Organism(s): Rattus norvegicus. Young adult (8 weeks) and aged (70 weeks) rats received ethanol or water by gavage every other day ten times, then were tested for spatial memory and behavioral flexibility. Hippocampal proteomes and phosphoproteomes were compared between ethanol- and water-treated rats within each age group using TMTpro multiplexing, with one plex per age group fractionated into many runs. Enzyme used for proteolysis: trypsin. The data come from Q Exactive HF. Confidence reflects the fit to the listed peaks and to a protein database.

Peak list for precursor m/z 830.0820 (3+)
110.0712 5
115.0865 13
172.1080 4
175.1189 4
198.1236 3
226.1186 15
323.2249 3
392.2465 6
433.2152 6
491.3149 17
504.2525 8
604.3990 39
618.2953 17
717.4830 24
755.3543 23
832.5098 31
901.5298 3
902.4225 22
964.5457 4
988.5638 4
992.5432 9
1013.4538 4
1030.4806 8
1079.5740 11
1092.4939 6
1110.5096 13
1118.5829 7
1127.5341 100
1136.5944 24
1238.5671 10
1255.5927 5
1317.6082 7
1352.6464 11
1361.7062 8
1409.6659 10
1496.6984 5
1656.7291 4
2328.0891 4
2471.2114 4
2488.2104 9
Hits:
- [TMTpro]-SVIIDC[Carbamidomethyl]SGPQPQFHNAGSNR - firm, 99%
PTMs: a TMTpro tag on the N-terminus and carbamidomethylation on C6; Bond coverage: 17 of 19; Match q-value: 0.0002; From protein: Similar to human chromosome 17 open reading frame 75 (C10h17orf75, D3ZEJ9); Precursor neutral mass: 2487.224 Da; Order not fixed by the main ion series: G17-N19
Peak identities:
110.0712 5 imm(H)
115.0865 13 none
172.1080 4 none
175.1189 4 y1
198.1236 3 internal PQ-CO
226.1186 15 internal PQ
323.2249 3 none
392.2465 6 b1
433.2152 6 y4
491.3149 17 b2
504.2525 8 y5
604.3990 39 b3
618.2953 17 y6
717.4830 24 b4
755.3543 23 y7
832.5098 31 b5
901.5298 3 none
902.4225 22 y8
964.5457 4 a6
988.5638 4 none
992.5432 9 b6
1013.4538 4 y9-NH3
1030.4806 8 y9
1079.5740 11 b7
1092.4939 6 none
1110.5096 13 y10-NH3
1118.5829 7 b8-H2O
1127.5341 100 y10
1136.5944 24 b8
1238.5671 10 y11-NH3
1255.5927 5 y11
1317.6082 7 none
1352.6464 11 y12
1361.7062 8 b10
1409.6659 10 y13
1496.6984 5 y14
1656.7291 4 y15
2328.0891 4 none
2471.2114 4 none
2488.2104 9 none